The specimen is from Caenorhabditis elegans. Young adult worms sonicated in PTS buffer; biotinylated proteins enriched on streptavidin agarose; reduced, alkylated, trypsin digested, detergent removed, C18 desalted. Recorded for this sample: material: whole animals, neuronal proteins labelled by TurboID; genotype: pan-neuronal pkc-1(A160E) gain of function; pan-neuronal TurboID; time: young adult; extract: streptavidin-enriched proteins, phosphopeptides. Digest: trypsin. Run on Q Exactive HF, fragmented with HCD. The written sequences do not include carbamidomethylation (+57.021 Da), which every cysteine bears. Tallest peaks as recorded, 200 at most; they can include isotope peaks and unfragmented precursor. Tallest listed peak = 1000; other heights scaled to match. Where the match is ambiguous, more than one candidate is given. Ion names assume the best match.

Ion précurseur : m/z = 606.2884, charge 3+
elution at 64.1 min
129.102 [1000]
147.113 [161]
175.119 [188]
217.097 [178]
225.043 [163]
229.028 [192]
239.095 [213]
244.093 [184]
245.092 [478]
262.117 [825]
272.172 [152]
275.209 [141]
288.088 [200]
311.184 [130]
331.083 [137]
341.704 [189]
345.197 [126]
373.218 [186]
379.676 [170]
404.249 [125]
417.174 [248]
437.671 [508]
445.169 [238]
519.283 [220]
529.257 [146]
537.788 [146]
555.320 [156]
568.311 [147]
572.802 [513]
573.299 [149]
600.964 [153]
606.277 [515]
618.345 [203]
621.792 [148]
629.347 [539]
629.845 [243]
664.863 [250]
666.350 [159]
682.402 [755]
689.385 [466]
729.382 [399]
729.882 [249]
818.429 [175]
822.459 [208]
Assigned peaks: 175.119 is y1; 244.093 is int. NE; 245.092 is b2-NH3; 262.117 is b2; 272.172 is y2; 341.704 is y6^2; 445.169 is b4-NH3; 529.257 is y9^2; 572.802 is y11-H3PO4^2; 573.299 is y11-H3PO4^2 13C; 621.792 is y11^2; 629.347 is y12-H3PO4^2; 629.845 is y12-H3PO4^2 13C; 664.863 is y13-H3PO4^2; 682.402 is y6; 729.382 is y14-H3PO4^2; 729.882 is y14-H3PO4^2 13C; 822.459 is y8-H3PO4
Hits: {"FNEALANHAS[+79.9663]PGQKPR": 0.99}
Mods: phosphorylation on S10
Monoisotopic mass: 1815.8417 Da
Intensity explained: 48%
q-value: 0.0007
From protein: SRP54-type proteins GTP-binding domain-containing protein (CELE_F38A1.8, G4RYA5)
Residues whose order the peaks leave open: F1-N2, E3-L5, A6-N7, H8-S10, P11-K14